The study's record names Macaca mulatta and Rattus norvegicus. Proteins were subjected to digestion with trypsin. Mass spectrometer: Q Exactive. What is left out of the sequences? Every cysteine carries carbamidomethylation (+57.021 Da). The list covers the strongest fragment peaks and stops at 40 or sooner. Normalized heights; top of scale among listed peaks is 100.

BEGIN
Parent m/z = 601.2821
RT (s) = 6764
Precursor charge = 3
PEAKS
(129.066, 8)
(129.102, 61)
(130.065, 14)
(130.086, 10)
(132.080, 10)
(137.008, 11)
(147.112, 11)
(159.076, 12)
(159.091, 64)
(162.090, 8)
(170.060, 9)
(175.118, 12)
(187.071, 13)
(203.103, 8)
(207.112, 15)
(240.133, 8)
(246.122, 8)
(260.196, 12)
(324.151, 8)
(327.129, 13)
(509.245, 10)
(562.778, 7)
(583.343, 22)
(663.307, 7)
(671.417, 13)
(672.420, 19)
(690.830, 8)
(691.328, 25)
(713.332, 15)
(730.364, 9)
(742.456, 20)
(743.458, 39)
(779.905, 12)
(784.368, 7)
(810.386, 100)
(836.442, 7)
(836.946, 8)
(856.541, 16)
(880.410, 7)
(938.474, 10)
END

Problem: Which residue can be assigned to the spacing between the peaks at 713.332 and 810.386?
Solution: The separation is 97.054, consistent with proline (P) at residue mass 97.053.

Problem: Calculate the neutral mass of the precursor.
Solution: Computed: 1800.824 Da. Method: (m/z − 1.00728) × 3.

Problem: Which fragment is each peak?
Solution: immonium W 159.091; y1 175.118; a2 207.112; y5 509.245; y11++ 562.778; y14++ 691.328; y7 713.332; y15++ 784.368; y8 810.386; y9 938.474

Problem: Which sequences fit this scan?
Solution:
#1 FSWGAEGQ[Deamidated]KPGFGYGGR (highly likely)